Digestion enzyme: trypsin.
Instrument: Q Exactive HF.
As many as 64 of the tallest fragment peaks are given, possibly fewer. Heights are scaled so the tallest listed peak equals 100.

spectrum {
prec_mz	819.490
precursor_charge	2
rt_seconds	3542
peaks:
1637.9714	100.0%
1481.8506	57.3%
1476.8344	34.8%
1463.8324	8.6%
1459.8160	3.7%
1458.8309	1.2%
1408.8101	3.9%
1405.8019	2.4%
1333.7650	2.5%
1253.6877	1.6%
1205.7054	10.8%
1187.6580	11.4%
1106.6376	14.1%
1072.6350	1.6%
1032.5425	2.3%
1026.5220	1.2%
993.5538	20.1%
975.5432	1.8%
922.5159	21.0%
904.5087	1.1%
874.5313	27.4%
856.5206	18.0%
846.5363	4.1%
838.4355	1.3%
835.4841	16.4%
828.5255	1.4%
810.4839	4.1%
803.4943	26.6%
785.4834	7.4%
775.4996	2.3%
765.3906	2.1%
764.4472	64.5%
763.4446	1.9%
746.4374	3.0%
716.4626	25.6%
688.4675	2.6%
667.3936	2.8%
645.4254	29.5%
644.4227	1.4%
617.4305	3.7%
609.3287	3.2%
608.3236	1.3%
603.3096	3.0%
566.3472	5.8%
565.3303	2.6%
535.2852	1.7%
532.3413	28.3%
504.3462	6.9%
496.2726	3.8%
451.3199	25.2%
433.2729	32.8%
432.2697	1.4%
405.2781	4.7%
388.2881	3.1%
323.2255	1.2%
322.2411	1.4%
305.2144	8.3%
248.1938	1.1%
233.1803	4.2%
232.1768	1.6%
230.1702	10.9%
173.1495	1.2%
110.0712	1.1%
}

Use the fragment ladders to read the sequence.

Precursor neutral mass is 1636.965 Da (m/z 819.490, charge state 2+).

The y ladder begins at 19.018 (water plus a proton) and is read from the C-terminus:
y1 451.3199: +432.3021 = K(+304.21)
y2 566.3472: +115.0273 = D
y3 667.3936: +101.0464 = T
y4 764.4472: +97.0536 = P
y5 835.4841: +71.0369 = A
y6 922.5159: +87.0318 = S
y7 993.5538: +71.0379 = A
y8 1106.6376: +113.0838 = L/I
y9 1205.7054: +99.0678 = V
Subtract the last y ion from the whole peptide (MH+): 432.27 = Q with the terminal +304.21

b series, read from the N-terminus, beginning at a proton (1.007):
b1 433.2729: +432.2656 = Q with the terminal +304.21
b2 532.3413: +99.0684 = V
b3 645.4254: +113.0841 = L/I
b4 716.4626: +71.0372 = A
b5 803.4943: +87.0317 = S
b6 874.5313: +71.0370 = A
b8 1072.6350: +198.1037 = a gap that could be P + T
b9 1187.6580: +115.0230 = D
Taking water and the last b ion from MH+ leaves 432.30 = K(+304.21)

With a calculated mass of 1636.965 Da, (tmtpro)-QVLASAPTDK(tmtpro) is the matched peptide. Telling L from I takes more than these masses.

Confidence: 99%
Fragment assignments:
305.2144	intact tag
405.2781	a1
433.2729	b1
451.3199	y1
504.3462	a2
532.3413	b2
566.3472	y2
617.4305	a3
645.4254	b3
667.3936	y3
688.4675	a4
716.4626	b4
746.4374	y4-H2O
764.4472	y4
775.4996	a5
785.4834	b5-H2O
803.4943	b5
810.4839	prec-H2O++
835.4841	y5
846.5363	a6
856.5206	b6-H2O
874.5313	b6
904.5087	y6-H2O
922.5159	y6
975.5432	y7-H2O
993.5538	y7
1072.6350	b8
1106.6376	y8
1187.6580	b9
1205.7054	y9
1637.9714	prec